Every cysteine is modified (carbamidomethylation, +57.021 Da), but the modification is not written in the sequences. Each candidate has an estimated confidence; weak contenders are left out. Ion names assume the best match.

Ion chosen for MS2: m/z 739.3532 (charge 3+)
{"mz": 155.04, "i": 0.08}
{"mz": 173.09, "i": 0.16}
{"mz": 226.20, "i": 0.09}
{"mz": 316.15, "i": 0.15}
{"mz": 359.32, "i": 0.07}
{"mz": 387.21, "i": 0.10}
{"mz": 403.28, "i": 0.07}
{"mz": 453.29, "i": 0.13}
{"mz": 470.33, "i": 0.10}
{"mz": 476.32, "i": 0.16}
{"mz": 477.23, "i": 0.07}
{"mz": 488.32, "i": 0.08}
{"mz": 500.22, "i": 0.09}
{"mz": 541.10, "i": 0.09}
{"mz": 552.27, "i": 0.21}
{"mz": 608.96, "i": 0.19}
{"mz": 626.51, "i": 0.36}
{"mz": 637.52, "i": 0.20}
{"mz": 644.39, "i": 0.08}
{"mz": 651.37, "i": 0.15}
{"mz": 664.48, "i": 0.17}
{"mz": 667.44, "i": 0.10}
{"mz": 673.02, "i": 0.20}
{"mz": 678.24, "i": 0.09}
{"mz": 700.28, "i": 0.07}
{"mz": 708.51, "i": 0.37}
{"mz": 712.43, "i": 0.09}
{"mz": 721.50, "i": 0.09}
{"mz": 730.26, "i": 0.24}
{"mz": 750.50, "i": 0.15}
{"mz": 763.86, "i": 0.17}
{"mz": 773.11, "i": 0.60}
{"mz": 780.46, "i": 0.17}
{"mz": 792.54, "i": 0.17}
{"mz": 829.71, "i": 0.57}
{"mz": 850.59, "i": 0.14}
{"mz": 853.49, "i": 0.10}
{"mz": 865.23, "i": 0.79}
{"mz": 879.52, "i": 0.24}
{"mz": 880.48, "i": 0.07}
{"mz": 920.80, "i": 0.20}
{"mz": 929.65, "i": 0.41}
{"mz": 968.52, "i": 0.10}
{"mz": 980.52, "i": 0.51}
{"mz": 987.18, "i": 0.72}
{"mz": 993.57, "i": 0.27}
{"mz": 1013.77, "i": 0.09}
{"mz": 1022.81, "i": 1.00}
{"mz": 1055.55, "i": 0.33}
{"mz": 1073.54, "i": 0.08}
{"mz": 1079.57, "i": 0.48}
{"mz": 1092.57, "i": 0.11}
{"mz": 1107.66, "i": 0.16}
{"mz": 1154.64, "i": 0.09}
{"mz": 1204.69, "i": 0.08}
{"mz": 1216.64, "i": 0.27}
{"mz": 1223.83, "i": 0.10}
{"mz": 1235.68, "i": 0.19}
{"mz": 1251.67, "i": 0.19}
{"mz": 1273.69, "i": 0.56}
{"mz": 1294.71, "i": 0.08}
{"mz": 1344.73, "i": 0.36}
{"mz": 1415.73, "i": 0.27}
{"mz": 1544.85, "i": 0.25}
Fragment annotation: 453.29 is y3 +YDR; 552.27 is y4 +V; 651.37 is y5 +V; 750.50 is y6 +V; 980.52 is y8 +DD; 1079.57 is y9 +V; 1216.64 is y10 +H; 608.96 is y10++; 1273.69 is y11 +G; 637.52 is y11++; 1344.73 is y12 +A; 673.02 is y12++; 1415.73 is y13 +A; 708.51 is y13++; 1544.85 is y14 +E; 773.11 is y14++; 829.71 is y15++ +I; 865.23 is y16++ +A; 929.65 is y17++ +E; 987.18 is y18++ +D; 1022.81 is y19++ +A; 173.09 is b2 +AT; 359.32 is b4 +AD; 488.32 is b5 +E; 763.86 is y14-H2O++; 155.04 is b2-H2O; 226.20 is b3-H2O; 667.44 is b14-H2O++; 644.39 is a7
What it could be:
1) ATADEAIEAAGHVDDVVVYDR 99%
Formula: C94H146N26O36
Monoisotopic mass: 2215.0393 Da
Precursor error: -0.7 ppm
Residues whose order the peaks leave open: A1-T2, Y19-R21

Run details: Recorded for this sample: run type: fraction series; organism: Candidatus Nanohaloarchaeum antarcticus with Halorubrum lacusprofundi (enrichment co-culture); material: cells (whole cell protein extract); extract: SDS-PAGE gel slice, in-gel trypsin digest; fraction: gel slice 95-175 kDa. The sample was digested using trypsin. Tandem mass spectra were obtained on Orbitrap Fusion Lumos. MS2 resolution: low (0.5 m/z tolerance).